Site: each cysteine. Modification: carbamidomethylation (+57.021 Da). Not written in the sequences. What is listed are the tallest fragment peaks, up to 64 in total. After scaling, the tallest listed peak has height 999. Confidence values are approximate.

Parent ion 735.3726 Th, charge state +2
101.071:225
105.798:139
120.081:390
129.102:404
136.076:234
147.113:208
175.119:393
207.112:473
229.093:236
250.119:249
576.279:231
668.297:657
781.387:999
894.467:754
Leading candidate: SFNNLIISGSFDR (strong)
Modified residues: none | Theoretical neutral mass: 1468.7310 Da | Mass error: -0.3 ppm | Explained intensity: 74% | Protein match: Uncharacterized protein (H312_01062, A0A059F3B1) | Taxon: Anncaliia algerae | Neutral mass: 1468.731 Da | Order not shown by the fragments: S1-L5, S8-D12
Assigned peaks: y7 781.387, y8 894.467, y6 668.297, a2 207.112, y1 175.119, imm. F 120.081, internal NN 229.093, b5 576.279

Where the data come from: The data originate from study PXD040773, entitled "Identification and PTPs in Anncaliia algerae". The biological material was derived from Anncaliia algerae. The study sought new polar tube proteins of the microsporidian Anncaliia algerae. Polar tubes were purified from germinated spores, and their proteins were extracted in three ways (total extract, SDS extract, and sequential SDS then DTT extract) and identified by LC-MS/MS. Sample details: material: purified polar tubes from germinated spores; extract: total extract: 2.5% SDS with 100 mM DTT. The digesting enzyme was trypsin. Instrument and fragmentation method: Q Exactive HF, HCD.